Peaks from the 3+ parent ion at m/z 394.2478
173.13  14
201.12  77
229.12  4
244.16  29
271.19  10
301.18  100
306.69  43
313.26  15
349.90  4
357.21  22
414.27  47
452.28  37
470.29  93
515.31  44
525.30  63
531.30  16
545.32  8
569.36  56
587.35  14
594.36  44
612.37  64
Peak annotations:
- y2+ +PK, 244.16
- y3+ +G, 301.18
- y4+ +L, 414.27
- y5+ +T, 515.31
- y6+ +P, 612.37
- y6++, 306.69
- b4+, 470.29
- b5+ +V, 569.36
- y6-H2O+, 594.36
- b4-H2O+, 452.28
- internal ID-CO, 201.12
- internal ID, 229.12
- internal KID, 357.21
Likeliest peptide: LKIDVPTLGPK
Assignment confidence: 0.98
PTMs: none
Monoisotopic mass: 1179.7227 Da
Precursor mass error: -1.0 ppm
Explained intensity: 82%
Bond coverage: 6 of 10
Source protein: Protein-glutamine gamma-glutamyltransferase E (TGM3, Q08188)
Residues: 642-652
Stretches of unproven order: L1-D4, P10-K11

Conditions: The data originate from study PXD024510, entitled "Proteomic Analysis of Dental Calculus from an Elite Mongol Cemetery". The origin of the sample is Homo sapiens. Conditions of this sample: material: dental calculus (archaeological); extract: SP3 protein extraction, trypsin digest. The sample was digested using trypsin. What were the spectra measured on? Q Exactive.